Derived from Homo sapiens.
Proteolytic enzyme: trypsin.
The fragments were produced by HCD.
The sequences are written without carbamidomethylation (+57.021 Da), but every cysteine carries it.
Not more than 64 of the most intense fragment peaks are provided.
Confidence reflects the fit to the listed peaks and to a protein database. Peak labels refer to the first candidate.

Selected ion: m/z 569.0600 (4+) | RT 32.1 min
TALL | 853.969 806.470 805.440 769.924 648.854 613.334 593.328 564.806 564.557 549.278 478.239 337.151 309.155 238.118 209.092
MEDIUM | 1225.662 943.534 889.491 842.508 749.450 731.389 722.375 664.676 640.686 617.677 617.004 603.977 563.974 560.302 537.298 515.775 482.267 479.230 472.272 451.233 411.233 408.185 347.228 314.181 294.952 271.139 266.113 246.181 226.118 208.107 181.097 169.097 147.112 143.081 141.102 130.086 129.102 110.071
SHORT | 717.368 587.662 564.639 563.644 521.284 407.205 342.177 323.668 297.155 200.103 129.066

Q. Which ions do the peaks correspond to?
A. 110.07 immonium H | 129.07 int(GA) | 129.10 y1-H2O | 130.09 y1-NH3 | 141.10 int(AP-CO) | 143.08 int(AA) | 147.11 y1 | 169.10 int(AP) | 200.10 int(GAA) | 208.11 b2-H2O | 209.09 b2-NH3 | 226.12 b2 | 246.18 y2 | 266.11 b3-NH3 | 271.14 int(GAAA) | 297.16 int(PGAA) | 314.18 int(AGGK) | 337.15 b4-NH3 | 347.23 y3 | 407.21 b5-H2O | 408.19 b5-NH3 | 411.23 int(PAGGK) | 472.27 y9 2+ | 478.24 b6-H2O | 482.27 int(PAGGKA) | 515.78 b13-H2O 2+ | 537.30 y17 3+ | 549.28 b7-H2O | 564.56 prec-H2O 4+ | 564.81 y11 2+ | 593.33 y19 3+ | 613.33 y12 2+ | 617.00 y20 3+ | 640.69 y21 3+ | 648.85 y13 2+ | 717.37 b9-H2O | 749.45 y7 | 769.92 y16 2+ | 805.44 y17 2+ | 806.47 y8 | 853.97 y18 2+ | 889.49 y19 2+ | 943.53 y9 | 1225.66 y12

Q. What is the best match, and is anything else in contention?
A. QPGAAAAPAGGKAPGQHGGFVVTVK (confident, 99%)